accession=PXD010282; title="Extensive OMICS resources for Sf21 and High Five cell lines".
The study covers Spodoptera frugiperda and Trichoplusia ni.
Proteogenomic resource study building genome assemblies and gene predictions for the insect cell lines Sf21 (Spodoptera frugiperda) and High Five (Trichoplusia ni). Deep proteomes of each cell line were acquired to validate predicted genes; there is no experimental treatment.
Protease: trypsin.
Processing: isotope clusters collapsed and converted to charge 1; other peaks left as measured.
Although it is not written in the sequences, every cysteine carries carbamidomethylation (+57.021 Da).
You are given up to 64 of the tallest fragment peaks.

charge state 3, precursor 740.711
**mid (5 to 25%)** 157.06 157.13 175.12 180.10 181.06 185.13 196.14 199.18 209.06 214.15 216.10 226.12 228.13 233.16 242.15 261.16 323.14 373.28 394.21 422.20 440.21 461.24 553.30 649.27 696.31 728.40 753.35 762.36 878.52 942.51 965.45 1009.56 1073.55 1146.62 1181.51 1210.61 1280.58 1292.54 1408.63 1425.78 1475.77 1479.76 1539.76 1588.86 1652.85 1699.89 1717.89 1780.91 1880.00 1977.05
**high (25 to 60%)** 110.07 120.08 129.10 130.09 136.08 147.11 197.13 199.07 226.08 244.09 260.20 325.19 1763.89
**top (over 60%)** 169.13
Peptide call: ENPVQLDTLHMGHEM[Oxidation]VIIK
Certainty: very likely
Modifications: oxidation on M15 | Calculated mass: 2219.1079 Da | Matched intensity: 41% | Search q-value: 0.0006 | Measured neutral mass: 2219.111 Da
Fragment ions: y1+ (147.11), y2+ (260.20), y3+ (373.28), y8+ (942.51), y9+ (1073.55), y10+ (1210.61), y13+ (1539.76), y14+ (1652.85), y15+ (1780.91), y17+ (1977.05), b2+ (244.09), y1-H2O+ (129.10), y1-NH3+ (130.09), y10-CH4SO+ (1146.62), y13-CH4SO+ (1475.77), y14-CH4SO+ (1588.86), y15-NH3+ (1763.89), b2-H2O+ (226.08), b3-H2O+ (323.14), b4-H2O+ (422.20), a2+ (216.10), int PVQ (325.19), int PVQLD (553.30), Imm-H (110.07)